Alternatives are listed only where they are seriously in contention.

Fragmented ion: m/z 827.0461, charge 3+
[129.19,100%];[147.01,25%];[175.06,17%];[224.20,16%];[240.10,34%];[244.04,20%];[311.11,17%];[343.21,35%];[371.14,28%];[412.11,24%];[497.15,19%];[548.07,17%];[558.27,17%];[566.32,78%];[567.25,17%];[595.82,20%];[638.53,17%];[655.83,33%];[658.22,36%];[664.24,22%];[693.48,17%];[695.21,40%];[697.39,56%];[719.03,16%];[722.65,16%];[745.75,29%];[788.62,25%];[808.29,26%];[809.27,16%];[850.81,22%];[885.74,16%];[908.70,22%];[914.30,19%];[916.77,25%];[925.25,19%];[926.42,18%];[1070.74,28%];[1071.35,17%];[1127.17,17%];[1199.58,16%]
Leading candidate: KLEQEQEGEKDAATEEPGS[Phospho]PVK, 0.99
Mods: phosphorylation on S19; Calculated mass: 2478.1163 Da; Intensity explained: 58%; Bond coverage: 9 of 21; Organism: Rattus norvegicus; Precursor neutral mass: 2478.116 Da
Interpreted peaks:
[129.19,100%] = y1-H2O;[147.01,25%] = y1;[175.06,17%] = n/a;[224.20,16%] = b2-H2O;[240.10,34%] = n/a;[244.04,20%] = n/a;[311.11,17%] = n/a;[343.21,35%] = y3;[371.14,28%] = b3;[412.11,24%] = y4-H3PO4;[497.15,19%] = n/a;[548.07,17%] = n/a;[558.27,17%] = n/a;[566.32,78%] = y6-H3PO4;[567.25,17%] = n/a;[595.82,20%] = n/a;[638.53,17%] = b17(3+);[655.83,33%] = y13-H3PO4(2+);[658.22,36%] = b11(2+);[664.24,22%] = y6;[693.48,17%] = b12(2+);[695.21,40%] = y7-H3PO4;[697.39,56%] = n/a;[719.03,16%] = n/a;[722.65,16%] = n/a;[745.75,29%] = n/a;[788.62,25%] = n/a;[808.29,26%] = n/a;[809.27,16%] = n/a;[850.81,22%] = n/a;[885.74,16%] = n/a;[908.70,22%] = b16(2+);[914.30,19%] = a8;[916.77,25%] = n/a;[925.25,19%] = y9-H3PO4 or b8-NH3;[926.42,18%] = n/a;[1070.74,28%] = y20-H3PO4(2+);[1071.35,17%] = b9;[1127.17,17%] = y21-H3PO4(2+);[1199.58,16%] = b10

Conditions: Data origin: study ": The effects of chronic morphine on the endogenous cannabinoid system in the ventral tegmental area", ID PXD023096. Source organism: Rattus norvegicus. Sample details: strain: Sprague Dawley; material: ventral tegmental area tissue; extract: RIPA lysate, SDS-PAGE in-gel trypsin digest. The spectra were recorded on Orbitrap Fusion Lumos. MS2 resolution: low (0.5 m/z tolerance).